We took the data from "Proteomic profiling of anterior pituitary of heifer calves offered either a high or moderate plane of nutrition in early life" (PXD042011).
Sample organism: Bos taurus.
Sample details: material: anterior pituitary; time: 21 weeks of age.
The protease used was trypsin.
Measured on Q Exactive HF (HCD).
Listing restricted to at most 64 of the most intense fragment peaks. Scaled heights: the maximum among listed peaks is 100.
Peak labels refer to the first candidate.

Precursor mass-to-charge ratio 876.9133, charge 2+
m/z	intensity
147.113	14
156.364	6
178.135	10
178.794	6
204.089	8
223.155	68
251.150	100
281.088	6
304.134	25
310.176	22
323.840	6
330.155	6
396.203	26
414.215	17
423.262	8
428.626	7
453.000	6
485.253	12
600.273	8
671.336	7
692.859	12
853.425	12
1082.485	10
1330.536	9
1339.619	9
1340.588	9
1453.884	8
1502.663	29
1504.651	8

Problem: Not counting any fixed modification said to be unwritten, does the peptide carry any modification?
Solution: None.

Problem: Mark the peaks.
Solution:
y1 +K 147.113
y2 +Y 310.176
y3 +I 423.262
y7 853.425
y9 +ND 1082.485
y11 +AW 1339.619
y12 +Y 1502.663
b2 +HL 251.150
b3 +Y 414.215
b4 +A 485.253
b5 +W 671.336
b10²⁺ 600.273
b3-H2O 396.203
a2 223.155

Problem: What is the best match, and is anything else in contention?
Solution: HLYAWNDGNQMIYK (0.99)

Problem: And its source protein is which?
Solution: Olfactomedin like 1 (OLFML1, F1N583), residues 379 to 392.

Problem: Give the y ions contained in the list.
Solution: y1, y2, y3, y7, y9, y11 and y12.

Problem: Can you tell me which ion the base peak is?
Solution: m/z 251.150 corresponds to b2, i.e. the first 2 residues (HL), charge 1+.